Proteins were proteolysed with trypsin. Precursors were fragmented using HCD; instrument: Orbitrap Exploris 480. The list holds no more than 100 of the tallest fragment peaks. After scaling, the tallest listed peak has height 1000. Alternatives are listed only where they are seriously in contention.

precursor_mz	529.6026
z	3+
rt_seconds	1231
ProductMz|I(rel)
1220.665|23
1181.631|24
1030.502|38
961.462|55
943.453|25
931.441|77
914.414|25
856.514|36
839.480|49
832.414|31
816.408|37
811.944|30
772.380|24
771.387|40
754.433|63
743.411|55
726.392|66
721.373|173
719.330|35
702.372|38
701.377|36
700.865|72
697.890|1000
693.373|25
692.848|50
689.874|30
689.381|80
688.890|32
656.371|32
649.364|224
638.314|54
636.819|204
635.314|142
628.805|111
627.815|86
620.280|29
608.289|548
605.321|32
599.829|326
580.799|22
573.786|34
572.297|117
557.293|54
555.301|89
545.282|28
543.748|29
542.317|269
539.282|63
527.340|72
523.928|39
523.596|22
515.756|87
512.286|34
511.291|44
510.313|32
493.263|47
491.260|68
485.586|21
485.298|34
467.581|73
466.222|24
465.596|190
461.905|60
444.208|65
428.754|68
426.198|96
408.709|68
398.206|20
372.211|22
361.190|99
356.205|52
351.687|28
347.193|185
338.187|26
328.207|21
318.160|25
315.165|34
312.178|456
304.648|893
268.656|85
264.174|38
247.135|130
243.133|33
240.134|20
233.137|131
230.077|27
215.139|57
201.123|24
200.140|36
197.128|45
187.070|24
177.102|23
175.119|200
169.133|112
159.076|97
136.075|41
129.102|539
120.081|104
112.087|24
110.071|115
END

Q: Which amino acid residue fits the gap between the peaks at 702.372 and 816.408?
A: The residue mass of asparagine (N) is 114.043, which matches the gap of 114.036.

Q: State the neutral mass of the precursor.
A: Subtract 1.00728 from the m/z and multiply the result by 3: 1585.786 Da.

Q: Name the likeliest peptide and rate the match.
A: DAKEIVDNFKDHR
Estimated confidence: confident
Alternatives: none in contention

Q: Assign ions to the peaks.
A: 175.119 -> y1, 312.178 -> y2, 555.301 -> y4, 702.372 -> y5, 351.687 -> y5²⁺, 816.408 -> y6, 408.709 -> y6²⁺, 931.441 -> y7, 466.222 -> y7²⁺, 1030.502 -> y8, 515.756 -> y8²⁺, 572.297 -> y9²⁺, 636.819 -> y10²⁺, 700.865 -> y11²⁺, 467.581 -> y11³⁺, 491.260 -> y12³⁺, 187.070 -> b2, 315.165 -> b3, 444.208 -> b4, 557.293 -> b5, 771.387 -> b7, 580.799 -> b10²⁺, 638.314 -> b11²⁺, 914.414 -> y7-NH3, 627.815 -> y10-H2O²⁺, 426.198 -> b4-H2O, 539.282 -> b5-H2O, 159.076 -> a2, 523.596 -> prec-H2O³⁺, 523.928 -> prec-NH3³⁺, 110.071 -> imm. H, 112.087 -> imm. R-NH3, 120.081 -> imm. F
Probably mixed in: RQAHDIPVDNIISEPVRR [z=4] - 356.205 -> b3, 493.263 -> b4, 527.340 -> y4, 608.289 -> b5, 721.373 -> b6, 743.411 -> y6